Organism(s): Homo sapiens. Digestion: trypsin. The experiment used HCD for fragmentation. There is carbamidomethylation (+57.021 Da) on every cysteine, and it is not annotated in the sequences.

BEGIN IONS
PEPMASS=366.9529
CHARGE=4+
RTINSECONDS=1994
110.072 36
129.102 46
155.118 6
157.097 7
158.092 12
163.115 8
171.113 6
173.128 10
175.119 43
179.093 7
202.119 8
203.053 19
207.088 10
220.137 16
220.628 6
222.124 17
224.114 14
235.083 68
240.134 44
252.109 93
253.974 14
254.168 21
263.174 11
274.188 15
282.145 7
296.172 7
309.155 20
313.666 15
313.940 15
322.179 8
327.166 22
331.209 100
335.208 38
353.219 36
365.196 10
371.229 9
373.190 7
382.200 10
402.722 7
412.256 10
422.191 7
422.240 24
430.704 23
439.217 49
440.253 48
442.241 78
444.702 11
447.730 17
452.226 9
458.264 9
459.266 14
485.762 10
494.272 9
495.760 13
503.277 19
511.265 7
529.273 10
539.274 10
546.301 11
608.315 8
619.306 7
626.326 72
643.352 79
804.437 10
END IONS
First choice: EKLSINHPSQGVR
How sure: 99%
Competing matches: none found
Theoretical neutral mass: 1463.7845 Da; Mass error: -1.3 ppm; Protein: Spermatogenesis-associated protein 19, mitochondrial (SPATA19, Q7Z5L4); Location: 56-68; Protein's organism: Homo sapiens; Neutral mass: 1463.782 Da; Residues the ladder does not order: E1-L3, N6-H7
Marked peaks: 110.07 [immonium H]; 129.10 [int. GV-CO]; 157.10 [int. GV]; 158.09 [y(1)-NH3]; 175.12 [y(1)]; 220.63 [b(4)-H2O++]; 224.11 [int. NH-CO]; 240.13 [b(2)-H2O]; 252.11 [int. NH]; 274.19 [y(2)]; 313.67 [y(6)-NH3++]; 322.18 [y(6)++]; 331.21 [y(3)]; 353.22 [b(3)-H2O]; 365.20 [int. INH]; 371.23 [b(3)]; 382.20 [y(7)-NH3++]; 402.72 [b(7)-H2O++]; 439.22 [y(8)-NH3++]; 440.25 [b(4)-H2O]; 442.24 [y(4)-NH3]; 447.73 [y(8)++]; 452.23 [int. SINH]; 458.26 [b(4)]; 459.27 [y(4)]; 495.76 [y(9)-NH3++]; 529.27 [y(5)-NH3]; 539.27 [y(10)-NH3++]; 546.30 [y(5)]; 626.33 [y(6)-NH3]; 643.35 [y(6)]; 804.44 [b(7)-H2O]